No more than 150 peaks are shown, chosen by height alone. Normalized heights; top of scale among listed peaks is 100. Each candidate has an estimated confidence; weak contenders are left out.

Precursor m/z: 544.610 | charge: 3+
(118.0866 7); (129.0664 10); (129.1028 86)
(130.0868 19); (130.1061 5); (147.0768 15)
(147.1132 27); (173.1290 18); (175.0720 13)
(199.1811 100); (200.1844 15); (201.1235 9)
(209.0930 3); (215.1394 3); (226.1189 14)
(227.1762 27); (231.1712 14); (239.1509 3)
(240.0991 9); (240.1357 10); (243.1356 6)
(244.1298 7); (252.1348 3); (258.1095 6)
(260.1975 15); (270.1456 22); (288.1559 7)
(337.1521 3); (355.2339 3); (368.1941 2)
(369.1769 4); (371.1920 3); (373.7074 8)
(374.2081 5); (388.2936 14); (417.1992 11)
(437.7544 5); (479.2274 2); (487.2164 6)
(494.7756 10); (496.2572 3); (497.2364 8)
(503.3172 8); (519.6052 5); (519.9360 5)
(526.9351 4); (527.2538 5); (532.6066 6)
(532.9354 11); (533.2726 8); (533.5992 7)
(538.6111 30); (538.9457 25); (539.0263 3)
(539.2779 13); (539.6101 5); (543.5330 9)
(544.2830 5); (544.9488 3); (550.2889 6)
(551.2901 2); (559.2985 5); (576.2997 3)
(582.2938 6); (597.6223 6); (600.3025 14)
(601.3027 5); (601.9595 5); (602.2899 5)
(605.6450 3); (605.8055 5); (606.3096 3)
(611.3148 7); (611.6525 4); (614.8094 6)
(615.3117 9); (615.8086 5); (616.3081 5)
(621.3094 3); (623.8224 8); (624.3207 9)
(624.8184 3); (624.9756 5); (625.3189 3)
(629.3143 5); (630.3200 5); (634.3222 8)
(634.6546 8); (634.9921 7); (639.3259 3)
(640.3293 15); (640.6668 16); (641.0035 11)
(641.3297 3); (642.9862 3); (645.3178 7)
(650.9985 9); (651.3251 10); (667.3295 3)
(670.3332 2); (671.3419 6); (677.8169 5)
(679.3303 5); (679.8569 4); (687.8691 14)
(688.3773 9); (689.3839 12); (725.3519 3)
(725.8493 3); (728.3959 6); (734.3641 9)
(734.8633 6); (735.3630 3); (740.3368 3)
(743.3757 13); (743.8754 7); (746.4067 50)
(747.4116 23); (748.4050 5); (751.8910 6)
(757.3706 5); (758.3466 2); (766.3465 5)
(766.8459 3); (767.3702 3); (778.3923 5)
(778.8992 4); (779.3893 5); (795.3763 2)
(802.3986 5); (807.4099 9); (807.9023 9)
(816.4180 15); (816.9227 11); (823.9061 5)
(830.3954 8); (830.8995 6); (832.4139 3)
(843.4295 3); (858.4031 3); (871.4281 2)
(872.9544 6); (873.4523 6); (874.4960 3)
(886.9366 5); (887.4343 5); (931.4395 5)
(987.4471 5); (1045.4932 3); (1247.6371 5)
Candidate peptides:
1. EQKEENKGGEDKLK (prob. 90%)
Formula: C67H114N20O27
Calculated mass: 1630.8162 Da
Matched intensity: 41%
Precursor neutral mass: 1630.808 Da
Order taken from the database: G9-E10
Annotated peaks: 147.1132 (y1), 260.1975 (y2), 388.2936 (y3), 503.3172 (y4), 689.3839 (y6), 746.4067 (y7), 373.7074 (y7²⁺), 874.4960 (y8), 437.7544 (y8²⁺), 494.7756 (y9²⁺), 559.2985 (y10²⁺), 623.8224 (y11²⁺), 687.8691 (y12²⁺), 751.8910 (y13²⁺), 258.1095 (b2), 129.1028 (y1-H2O), 130.0868 (y1-NH3), 728.3959 (y7-H2O), 550.2889 (y10-H2O²⁺), 614.8094 (y11-H2O²⁺), 615.3117 (y11-NH3²⁺), 240.0991 (b2-H2O), 368.1941 (b3-H2O), 369.1769 (b3-NH3), 497.2364 (b4-H2O), 677.8169 (b12-H2O²⁺), 734.3641 (b13-H2O²⁺), 538.6111 (precursor-H2O³⁺), 816.4180 (precursor²⁺), 130.1061 (y1-H2O isotope), 374.2081 (y7²⁺ isotope), 538.9457 (precursor-H2O³⁺ isotope), 539.2779 (precursor-H2O³⁺ 2nd isotope), 539.6101 (precursor-H2O³⁺ 3rd isotope), 615.8086 (y11-NH3²⁺ isotope), 616.3081 (y11-NH3²⁺ 2nd isotope), 624.3207 (y11²⁺ isotope), 624.8184 (y11²⁺ 2nd isotope), 625.3189 (y11²⁺ 3rd isotope), 688.3773 (y12²⁺ isotope), 734.8633 (b13-H2O²⁺ isotope), 735.3630 (b13-H2O²⁺ 2nd isotope), 747.4116 (y7 isotope), 816.9227 (precursor²⁺ isotope)

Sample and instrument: Source species: Homo sapiens. Fragmentation mode: HCD.